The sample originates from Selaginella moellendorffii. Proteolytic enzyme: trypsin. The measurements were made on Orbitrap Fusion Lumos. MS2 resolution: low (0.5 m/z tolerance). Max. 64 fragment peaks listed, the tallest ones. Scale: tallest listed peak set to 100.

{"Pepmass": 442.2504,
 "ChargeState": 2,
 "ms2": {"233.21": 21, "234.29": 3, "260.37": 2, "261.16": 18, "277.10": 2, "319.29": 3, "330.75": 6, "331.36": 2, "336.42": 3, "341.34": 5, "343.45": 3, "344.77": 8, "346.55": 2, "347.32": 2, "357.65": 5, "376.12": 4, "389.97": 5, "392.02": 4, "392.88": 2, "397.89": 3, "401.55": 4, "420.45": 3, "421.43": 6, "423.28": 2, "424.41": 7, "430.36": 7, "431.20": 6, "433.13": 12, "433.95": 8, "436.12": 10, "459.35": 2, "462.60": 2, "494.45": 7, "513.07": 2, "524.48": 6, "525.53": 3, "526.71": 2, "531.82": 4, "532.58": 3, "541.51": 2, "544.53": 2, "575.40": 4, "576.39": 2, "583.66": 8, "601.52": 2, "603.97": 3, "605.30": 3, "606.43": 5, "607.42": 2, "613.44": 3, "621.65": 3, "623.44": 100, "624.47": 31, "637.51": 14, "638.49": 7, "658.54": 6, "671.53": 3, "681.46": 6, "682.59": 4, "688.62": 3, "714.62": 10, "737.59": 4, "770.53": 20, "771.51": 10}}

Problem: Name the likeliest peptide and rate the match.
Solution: LFEYAIK
Confidence: very high, 99%
Other candidates: none

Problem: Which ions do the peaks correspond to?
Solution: 233.21 = a2+, 260.37 = y2+, 261.16 = b2+, 331.36 = y3+, 433.13 = prec-H2O++, 494.45 = y4+, 623.44 = y5+, 737.59 = b6+, 770.53 = y6+, 771.51 = y6+ iso1

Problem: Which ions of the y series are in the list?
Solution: y2, y3, y4, y5 and y6.

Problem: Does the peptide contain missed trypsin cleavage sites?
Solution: There are none.

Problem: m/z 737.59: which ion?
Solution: m/z 737.59 = b6+; the first 6 residues (LFEYAI), charge 1+.

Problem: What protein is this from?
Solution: DUF7906 domain-containing protein (SELMODRAFT_146248, D8RDT6), residues 145 to 151 (not unique: other genes encoding it, 1).